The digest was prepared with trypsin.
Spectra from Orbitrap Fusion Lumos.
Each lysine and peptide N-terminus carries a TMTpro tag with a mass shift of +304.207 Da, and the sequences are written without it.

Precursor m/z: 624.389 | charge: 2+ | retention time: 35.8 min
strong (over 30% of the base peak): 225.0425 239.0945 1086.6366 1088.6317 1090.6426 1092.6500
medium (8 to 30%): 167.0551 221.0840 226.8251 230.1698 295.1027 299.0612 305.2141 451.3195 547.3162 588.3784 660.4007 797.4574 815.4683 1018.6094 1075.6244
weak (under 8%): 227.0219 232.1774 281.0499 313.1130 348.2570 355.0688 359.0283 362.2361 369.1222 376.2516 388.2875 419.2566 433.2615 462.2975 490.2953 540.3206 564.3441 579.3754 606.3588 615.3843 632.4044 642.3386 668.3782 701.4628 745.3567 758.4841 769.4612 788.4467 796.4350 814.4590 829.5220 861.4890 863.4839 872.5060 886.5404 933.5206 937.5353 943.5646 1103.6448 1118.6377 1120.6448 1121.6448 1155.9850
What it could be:
1. GGAGLHK [0.99]
PTMs: only the fixed ones | Chemical formula: C43[13C]14H96N12[15N]4O14 | Theoretical neutral mass: 1246.7643 Da | Matched intensity: 23% | Bonds covered: 6 of 6 | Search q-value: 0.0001 | Observed mass: 1246.763 Da | Order taken from the database: none
Peak assignments:
m/z 305.2141: whole tag
m/z 362.2361: b1
m/z 419.2566: b2
m/z 451.3195: y1
m/z 462.2975: a3
m/z 490.2953: b3
m/z 547.3162: b4
m/z 588.3784: y2
m/z 615.3843: prec-H2O++
m/z 632.4044: a5
m/z 660.4007: b5
m/z 701.4628: y3
m/z 758.4841: y4
m/z 769.4612: a6
m/z 797.4574: b6
m/z 829.5220: y5
m/z 886.5404: y6